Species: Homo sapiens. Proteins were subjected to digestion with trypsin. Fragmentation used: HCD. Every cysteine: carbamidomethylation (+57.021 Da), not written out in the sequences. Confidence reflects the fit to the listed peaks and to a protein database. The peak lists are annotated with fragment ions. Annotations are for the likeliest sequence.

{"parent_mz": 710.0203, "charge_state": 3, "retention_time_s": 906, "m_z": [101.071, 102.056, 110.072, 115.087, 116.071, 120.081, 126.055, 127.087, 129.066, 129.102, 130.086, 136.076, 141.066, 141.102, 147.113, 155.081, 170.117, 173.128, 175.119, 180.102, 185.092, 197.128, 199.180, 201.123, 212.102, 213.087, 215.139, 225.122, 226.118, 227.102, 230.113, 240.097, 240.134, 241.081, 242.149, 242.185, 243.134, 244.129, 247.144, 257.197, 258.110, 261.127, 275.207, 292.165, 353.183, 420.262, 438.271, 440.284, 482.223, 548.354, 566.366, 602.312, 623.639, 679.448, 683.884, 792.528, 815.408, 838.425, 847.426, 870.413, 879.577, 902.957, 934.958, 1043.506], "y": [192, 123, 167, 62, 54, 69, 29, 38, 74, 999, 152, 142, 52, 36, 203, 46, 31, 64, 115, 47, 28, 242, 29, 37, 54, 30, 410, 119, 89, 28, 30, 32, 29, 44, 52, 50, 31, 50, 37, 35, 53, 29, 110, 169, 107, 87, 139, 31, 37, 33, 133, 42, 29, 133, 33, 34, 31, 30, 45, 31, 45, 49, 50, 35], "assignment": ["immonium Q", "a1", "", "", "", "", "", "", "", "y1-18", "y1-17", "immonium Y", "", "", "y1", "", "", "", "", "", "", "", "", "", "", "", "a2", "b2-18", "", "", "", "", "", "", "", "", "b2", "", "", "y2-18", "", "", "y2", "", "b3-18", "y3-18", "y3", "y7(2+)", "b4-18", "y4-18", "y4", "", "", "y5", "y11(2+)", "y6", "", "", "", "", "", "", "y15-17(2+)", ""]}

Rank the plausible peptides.
ELQEM(ox)DKDDESLIKYKK [99%]

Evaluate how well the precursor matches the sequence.
Calculated m/z 710.0208 implies an error of -0.7 ppm.